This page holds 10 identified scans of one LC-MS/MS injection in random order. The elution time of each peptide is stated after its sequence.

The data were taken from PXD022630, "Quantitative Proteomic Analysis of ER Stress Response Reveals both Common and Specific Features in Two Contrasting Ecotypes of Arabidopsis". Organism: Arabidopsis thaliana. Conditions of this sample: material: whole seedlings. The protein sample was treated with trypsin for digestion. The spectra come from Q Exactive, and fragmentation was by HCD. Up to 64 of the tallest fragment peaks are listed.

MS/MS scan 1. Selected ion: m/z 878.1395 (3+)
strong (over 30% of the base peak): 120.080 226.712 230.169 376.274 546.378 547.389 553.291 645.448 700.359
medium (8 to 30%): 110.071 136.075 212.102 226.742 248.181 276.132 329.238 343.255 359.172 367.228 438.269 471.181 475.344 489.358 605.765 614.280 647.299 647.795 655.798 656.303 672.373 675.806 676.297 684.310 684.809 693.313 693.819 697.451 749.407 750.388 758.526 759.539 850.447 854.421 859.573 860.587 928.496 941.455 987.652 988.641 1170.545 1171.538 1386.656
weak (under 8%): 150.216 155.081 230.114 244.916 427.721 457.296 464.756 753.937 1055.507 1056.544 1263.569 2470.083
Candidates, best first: {"[TMT6plex]-HADFPGSNN[Deamidated]GTGLFQTIVGLK[TMT6plex]": "strong, 95%"}
Peaks accounted for: [(110.071, "imm H"), (120.080, "imm F"), (155.081, "int. PG"), (212.102, "int. QT-H2O"), (230.114, "int. QT"), (230.169, "intact tag"), (276.132, "int. FQ"), (367.228, "b1"), (376.274, "y1"), (427.721, "b6++"), (438.269, "b2"), (471.181, "int. PGSNN[Deamidated]"), (489.358, "y2"), (546.378, "y3"), (547.389, "y3 13C"), (553.291, "b3"), (605.765, "b10-NH3++"), (614.280, "b10++"), (645.448, "y4"), (655.798, "b11-H2O++"), (656.303, "b11-H2O++ 13C"), (672.373, "a4"), (684.310, "b12-H2O++"), (684.809, "b12-NH3++"), (693.313, "b12++"), (693.819, "b12++ 13C"), (700.359, "b4"), (758.526, "y5"), (759.539, "y5 13C"), (859.573, "y6"), (860.587, "y6 13C"), (941.455, "b7"), (1055.507, "b8"), (1170.545, "b9"), (1171.538, "b9 13C")]
Eluted at 43.3 min

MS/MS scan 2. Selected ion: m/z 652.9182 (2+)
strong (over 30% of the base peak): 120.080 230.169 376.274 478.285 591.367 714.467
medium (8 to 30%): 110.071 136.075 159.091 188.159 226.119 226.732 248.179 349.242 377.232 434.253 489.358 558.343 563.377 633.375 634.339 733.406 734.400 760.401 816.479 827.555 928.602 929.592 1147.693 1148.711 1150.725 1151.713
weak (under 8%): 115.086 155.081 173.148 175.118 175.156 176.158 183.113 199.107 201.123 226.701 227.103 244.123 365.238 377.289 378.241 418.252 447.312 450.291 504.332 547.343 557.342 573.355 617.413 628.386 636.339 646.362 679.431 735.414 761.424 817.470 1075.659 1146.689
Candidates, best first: {"[TMT6plex]-FTLPQLK[TMT6plex]": "very strong, 99%"}
Peaks accounted for: [(120.080, "imm F"), (226.119, "int. PQ"), (230.169, "intact tag"), (349.242, "a1"), (376.274, "y1"), (377.232, "b1"), (378.241, "b1 13C"), (450.291, "a2"), (478.285, "b2"), (489.358, "y2"), (563.377, "a3"), (573.355, "b3-H2O"), (591.367, "b3"), (617.413, "y3"), (714.467, "y4"), (816.479, "b5"), (817.470, "b5 13C"), (827.555, "y5"), (928.602, "y6"), (929.592, "y6 13C")]
Eluted at 36.2 min

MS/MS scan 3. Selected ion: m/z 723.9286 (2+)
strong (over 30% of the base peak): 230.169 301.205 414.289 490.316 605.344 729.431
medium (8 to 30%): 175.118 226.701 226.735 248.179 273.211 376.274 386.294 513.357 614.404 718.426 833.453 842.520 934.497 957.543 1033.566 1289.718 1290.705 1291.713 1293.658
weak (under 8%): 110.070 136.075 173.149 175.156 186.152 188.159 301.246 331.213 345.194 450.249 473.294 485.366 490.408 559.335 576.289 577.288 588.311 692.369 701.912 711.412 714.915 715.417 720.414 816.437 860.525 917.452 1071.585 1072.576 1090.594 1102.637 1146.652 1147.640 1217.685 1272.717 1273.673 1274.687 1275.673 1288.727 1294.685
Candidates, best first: {"[TMT6plex]-AIVTDLN[Deamidated]NK[TMT6plex]": "very strong, 99%"}
Peaks accounted for: [(230.169, "intact tag"), (273.211, "a1"), (301.205, "b1"), (376.274, "y1"), (386.294, "a2"), (414.289, "b2"), (473.294, "y2-NH3"), (485.366, "a3"), (490.316, "y2"), (513.357, "b3"), (588.311, "y3-NH3"), (605.344, "y3"), (614.404, "b4"), (715.417, "parent-NH3++"), (718.426, "y4"), (729.431, "b5"), (833.453, "y5"), (842.520, "b6"), (934.497, "y6"), (957.543, "b7"), (1033.566, "y7"), (1071.585, "b8"), (1072.576, "b8 13C"), (1146.652, "y8"), (1147.640, "y8 13C")]
Eluted at 22.4 min

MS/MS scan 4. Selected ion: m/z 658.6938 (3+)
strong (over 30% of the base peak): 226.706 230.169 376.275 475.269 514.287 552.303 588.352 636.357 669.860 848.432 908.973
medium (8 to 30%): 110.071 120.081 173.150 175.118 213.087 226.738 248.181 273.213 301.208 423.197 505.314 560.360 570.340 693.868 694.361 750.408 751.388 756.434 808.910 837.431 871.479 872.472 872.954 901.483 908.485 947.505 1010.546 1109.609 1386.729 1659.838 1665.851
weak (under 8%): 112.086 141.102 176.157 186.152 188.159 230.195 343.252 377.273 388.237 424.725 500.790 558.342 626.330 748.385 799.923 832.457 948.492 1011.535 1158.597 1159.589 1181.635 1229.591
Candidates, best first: {"[TMT6plex]-ASSIPADRVPDMEK[TMT6plex]": "very strong, 99%"}
Peaks accounted for: [(112.086, "imm R-NH3"), (213.087, "int. PD"), (230.169, "intact tag"), (273.213, "a1"), (301.208, "b1"), (376.275, "y1"), (377.273, "y1 13C"), (388.237, "b2"), (424.725, "y5++"), (475.269, "b3"), (505.314, "y2"), (514.287, "b8++"), (552.303, "y7++"), (560.360, "a4"), (570.340, "b4-H2O"), (588.352, "b4"), (636.357, "y3"), (669.860, "b11++"), (693.868, "y10++"), (694.361, "y10++ 13C"), (750.408, "y11++"), (751.388, "y4"), (756.434, "b6"), (799.923, "b13++"), (837.431, "y13++"), (848.432, "y5"), (871.479, "b7"), (872.472, "b7 13C"), (947.505, "y6"), (1010.546, "b8-NH3"), (1011.535, "b8-NH3 13C"), (1109.609, "b9-NH3"), (1386.729, "y10")]
Eluted at 18.2 min

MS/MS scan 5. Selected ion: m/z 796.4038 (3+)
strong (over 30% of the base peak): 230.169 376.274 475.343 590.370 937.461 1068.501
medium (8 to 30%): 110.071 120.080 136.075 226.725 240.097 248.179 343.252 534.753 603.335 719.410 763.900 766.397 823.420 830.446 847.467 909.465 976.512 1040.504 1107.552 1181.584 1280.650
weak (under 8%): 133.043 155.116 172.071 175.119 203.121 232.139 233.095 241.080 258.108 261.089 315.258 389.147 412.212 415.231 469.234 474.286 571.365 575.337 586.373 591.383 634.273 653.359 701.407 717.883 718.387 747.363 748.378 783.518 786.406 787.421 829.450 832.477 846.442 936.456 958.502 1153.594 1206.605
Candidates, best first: {"[TMT6plex]-LMEYGNMLVMEQEN[Deamidated]VK[TMT6plex]": "very strong, 99%"}
Peaks accounted for: [(136.075, "imm Y"), (172.071, "int. GN"), (230.169, "intact tag"), (233.095, "int. ME-CO"), (240.097, "int. EQ-H2O"), (258.108, "int. EQ"), (261.089, "int. ME"), (315.258, "a1"), (343.252, "b1"), (376.274, "y1"), (389.147, "int. MEQ"), (415.231, "y5-H2O++"), (475.343, "y2"), (575.337, "a3"), (590.370, "y3"), (591.383, "y3 13C"), (603.335, "b3"), (701.407, "y4-H2O"), (719.410, "y4"), (766.397, "b4"), (823.420, "b5"), (830.446, "y5-NH3"), (847.467, "y5"), (909.465, "a6"), (937.461, "b6"), (958.502, "y6-H2O"), (976.512, "y6"), (1040.504, "a7"), (1068.501, "b7"), (1107.552, "y7"), (1153.594, "a8"), (1181.584, "b8"), (1280.650, "b9")]
Eluted at 42.1 min

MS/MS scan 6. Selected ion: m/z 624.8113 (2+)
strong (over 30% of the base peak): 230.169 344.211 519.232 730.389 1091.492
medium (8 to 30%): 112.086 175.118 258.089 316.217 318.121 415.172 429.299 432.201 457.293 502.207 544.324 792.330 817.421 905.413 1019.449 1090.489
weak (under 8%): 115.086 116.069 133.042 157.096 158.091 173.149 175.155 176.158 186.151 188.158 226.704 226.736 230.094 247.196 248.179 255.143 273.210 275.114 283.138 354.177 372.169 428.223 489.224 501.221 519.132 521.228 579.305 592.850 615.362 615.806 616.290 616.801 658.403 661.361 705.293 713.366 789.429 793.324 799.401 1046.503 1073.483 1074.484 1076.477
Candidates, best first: {"[TMT6plex]-NISADSPC[Carbamidomethyl]R": "very strong, 99%"}
Peaks accounted for: [(112.086, "imm R-NH3"), (133.042, "imm C(cam)"), (158.091, "y1-NH3"), (175.118, "y1"), (230.094, "int. PC[Carbamidomethyl]-CO"), (230.169, "intact tag"), (258.089, "int. PC[Carbamidomethyl]"), (316.217, "a1"), (318.121, "y2-NH3"), (344.211, "b1"), (415.172, "y3-NH3"), (429.299, "a2"), (432.201, "y3"), (457.293, "b2"), (501.221, "y4-H2O"), (502.207, "y4-NH3"), (519.232, "y4"), (544.324, "b3"), (615.362, "b4"), (615.806, "parent-H2O++"), (616.290, "parent-NH3++"), (616.801, "parent-NH3++ 13C"), (705.293, "y6"), (713.366, "b5-NH3"), (730.389, "b5"), (789.429, "a6"), (792.330, "y7"), (793.324, "y7 13C"), (799.401, "b6-H2O"), (817.421, "b6"), (905.413, "y8")]
Eluted at 7.9 min

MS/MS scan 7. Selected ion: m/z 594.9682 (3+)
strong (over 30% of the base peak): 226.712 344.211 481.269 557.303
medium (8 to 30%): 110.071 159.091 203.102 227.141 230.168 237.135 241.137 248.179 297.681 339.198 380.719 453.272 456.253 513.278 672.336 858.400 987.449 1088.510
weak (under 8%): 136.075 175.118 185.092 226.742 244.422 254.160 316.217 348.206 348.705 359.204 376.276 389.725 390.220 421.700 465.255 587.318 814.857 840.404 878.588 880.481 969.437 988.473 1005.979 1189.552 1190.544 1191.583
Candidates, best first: {"[TMT6plex]-NHITTEWDTPRPS": "very strong, 99%"}
Peaks accounted for: [(110.071, "imm H"), (159.091, "imm W"), (185.092, "y2-H2O"), (203.102, "y2"), (230.168, "intact tag"), (241.137, "b2++"), (254.160, "int. PR"), (297.681, "b3++"), (316.217, "a1"), (339.198, "b4-H2O++"), (344.211, "b1"), (348.206, "b4++"), (359.204, "y3"), (389.725, "b5-H2O++"), (390.220, "b5-NH3++"), (453.272, "a2"), (456.253, "y4"), (481.269, "b2"), (557.303, "y5"), (672.336, "y6"), (840.404, "y7-H2O"), (858.400, "y7"), (969.437, "y8-H2O"), (987.449, "y8"), (1088.510, "y9"), (1189.552, "y10"), (1190.544, "y10 13C")]
Eluted at 12.8 min

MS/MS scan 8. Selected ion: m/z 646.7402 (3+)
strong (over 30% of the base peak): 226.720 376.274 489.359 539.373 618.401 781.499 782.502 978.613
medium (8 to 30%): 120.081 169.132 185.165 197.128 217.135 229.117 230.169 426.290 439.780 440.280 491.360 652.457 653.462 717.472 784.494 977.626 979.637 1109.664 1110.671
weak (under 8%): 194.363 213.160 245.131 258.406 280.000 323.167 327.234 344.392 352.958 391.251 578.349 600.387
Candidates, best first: {"[TMT6plex]-PVILEPVMLVELK[TMT6plex]": "very strong, 99%"}
Peaks accounted for: [(169.132, "int. PV-CO"), (185.165, "int. VI-CO"), (197.128, "int. PV"), (213.160, "int. VI"), (217.135, "int. ML-CO"), (229.117, "int. VE"), (230.169, "intact tag"), (245.131, "int. ML"), (376.274, "y1"), (426.290, "b2"), (489.359, "y2"), (539.373, "b3"), (600.387, "y3-H2O"), (618.401, "y3"), (652.457, "b4"), (717.472, "y4"), (781.499, "b5"), (977.626, "b7")]
Eluted at 58.0 min

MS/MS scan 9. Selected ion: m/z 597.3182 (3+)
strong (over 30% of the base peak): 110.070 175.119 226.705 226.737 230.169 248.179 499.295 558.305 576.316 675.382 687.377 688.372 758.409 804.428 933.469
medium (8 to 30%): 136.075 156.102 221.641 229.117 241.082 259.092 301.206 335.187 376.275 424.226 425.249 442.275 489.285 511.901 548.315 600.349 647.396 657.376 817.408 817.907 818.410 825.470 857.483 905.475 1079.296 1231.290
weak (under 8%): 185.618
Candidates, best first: {"[TMT6plex]-ATSSVEEVASTGPGIR": "very strong, 99%"}
Peaks accounted for: [(175.119, "y1"), (221.641, "y4++"), (229.117, "int. VE"), (230.169, "intact tag"), (241.082, "int. EE-H2O"), (259.092, "int. EE"), (301.206, "b1"), (335.187, "y7-H2O++"), (425.249, "y4-NH3"), (442.275, "y4"), (489.285, "b3"), (499.295, "y5"), (548.315, "a4"), (576.316, "b4"), (600.349, "y6"), (647.396, "a5"), (657.376, "b5-H2O"), (675.382, "b5"), (687.377, "y7"), (688.372, "y7 13C"), (758.409, "y8"), (804.428, "b6"), (857.483, "y9"), (905.475, "a7"), (933.469, "b7")]
Eluted at 17.6 min

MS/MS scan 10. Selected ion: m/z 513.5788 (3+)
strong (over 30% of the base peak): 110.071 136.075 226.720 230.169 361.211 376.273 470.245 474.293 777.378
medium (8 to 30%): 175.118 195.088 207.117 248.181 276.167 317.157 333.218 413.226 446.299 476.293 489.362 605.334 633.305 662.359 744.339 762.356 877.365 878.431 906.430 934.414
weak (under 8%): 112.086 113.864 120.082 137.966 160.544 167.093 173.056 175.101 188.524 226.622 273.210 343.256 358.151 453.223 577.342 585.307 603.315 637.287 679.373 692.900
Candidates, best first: {"[TMT6plex]-MLMGDEYGHTR": "very strong, 99%"}
Peaks accounted for: [(110.071, "imm H"), (112.086, "imm R-NH3"), (136.075, "imm Y"), (167.093, "int. GH-CO"), (173.056, "int. GD"), (175.118, "y1"), (195.088, "int. GH"), (207.117, "y3++"), (226.622, "y4-H2O++"), (230.169, "intact tag"), (276.167, "y2"), (317.157, "y5++"), (333.218, "a1"), (358.151, "int. YGH"), (361.211, "b1"), (413.226, "y3"), (446.299, "a2"), (453.223, "y4-NH3"), (470.245, "y4"), (474.293, "b2"), (577.342, "a3"), (605.334, "b3"), (633.305, "y5"), (662.359, "b4"), (744.339, "y6-H2O"), (762.356, "y6"), (777.378, "b5"), (877.365, "y7"), (878.431, "a6"), (906.430, "b6"), (934.414, "y8")]
Eluted at 13.7 min